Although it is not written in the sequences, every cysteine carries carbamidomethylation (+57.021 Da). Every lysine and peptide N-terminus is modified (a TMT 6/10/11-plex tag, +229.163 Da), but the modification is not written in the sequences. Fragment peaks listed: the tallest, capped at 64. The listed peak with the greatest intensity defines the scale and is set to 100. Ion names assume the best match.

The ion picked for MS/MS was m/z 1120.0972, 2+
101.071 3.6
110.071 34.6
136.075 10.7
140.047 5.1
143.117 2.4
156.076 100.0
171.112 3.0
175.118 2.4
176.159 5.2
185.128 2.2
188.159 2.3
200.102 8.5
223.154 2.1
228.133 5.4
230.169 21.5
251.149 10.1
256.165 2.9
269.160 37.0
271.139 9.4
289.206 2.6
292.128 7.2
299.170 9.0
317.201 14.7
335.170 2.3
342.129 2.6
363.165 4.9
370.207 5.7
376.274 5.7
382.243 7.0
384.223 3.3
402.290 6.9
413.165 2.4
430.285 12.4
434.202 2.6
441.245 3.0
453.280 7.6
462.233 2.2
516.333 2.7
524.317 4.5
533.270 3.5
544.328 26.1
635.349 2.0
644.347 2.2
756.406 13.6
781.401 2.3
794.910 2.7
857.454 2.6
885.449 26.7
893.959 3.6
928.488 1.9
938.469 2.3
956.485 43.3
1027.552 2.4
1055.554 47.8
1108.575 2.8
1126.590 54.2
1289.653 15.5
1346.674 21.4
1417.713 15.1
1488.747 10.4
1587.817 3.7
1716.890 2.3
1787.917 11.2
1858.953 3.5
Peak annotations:
y1 +H	156.076
y2 +L	269.160
y3 +I	382.243
y4 +A	453.280
y5 +A	524.317
b1 +S	317.201
b2 +I	430.285
b3 +N	544.328
b5 +PD	756.406
b6 +E	885.449
b7 +A	956.485
b8 +V	1055.554
b9 +A	1126.590
b10 +Y	1289.653
b11 +G	1346.674
b12 +A	1417.713
b13 +A	1488.747
b14 +V	1587.817
y2-H2O	251.149
y6-NH3	635.349
b7-H2O	938.469
b9-H2O	1108.575
a1	289.206
a2	402.290
a3	516.333
a6	857.454
a7	928.488
a8	1027.552
AV-CO internal	143.117
AV internal	171.112
AI internal	185.128
QA internal	200.102
IN internal	228.133
AAI internal	256.165
QAA internal	271.139
AYG internal	292.128
AVQ internal	299.170
PDE internal	342.129
AYGA internal	363.165
AAVQ internal	370.207
QAAI internal	384.223
PDEA internal	413.165
imm(Q)	101.071
imm(H)	110.071
imm(Y)	136.075
tag ion	230.169
Putative IDs:
- SINPDEAVAYGAAVQAAILH [0.99]
Modifications: only the fixed ones; Chemical formula: C97[13C]4H160N25[15N]O31; Calculated mass: 2238.1847 Da; Precursor mass error: -2.2 ppm; Intensity explained: 91%; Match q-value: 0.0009; Specificity: one end was not made by the enzyme

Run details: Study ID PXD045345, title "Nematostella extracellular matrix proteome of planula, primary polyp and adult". The analysed material came from Nematostella vectensis. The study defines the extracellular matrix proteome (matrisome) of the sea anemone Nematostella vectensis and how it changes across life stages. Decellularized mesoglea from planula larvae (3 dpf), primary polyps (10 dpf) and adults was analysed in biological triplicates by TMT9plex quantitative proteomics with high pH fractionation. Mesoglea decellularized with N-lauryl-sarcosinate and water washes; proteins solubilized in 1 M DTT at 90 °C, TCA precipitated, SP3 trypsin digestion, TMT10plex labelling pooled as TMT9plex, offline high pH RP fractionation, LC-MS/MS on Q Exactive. Enzyme used for proteolysis: trypsin. The spectra were recorded on Q Exactive.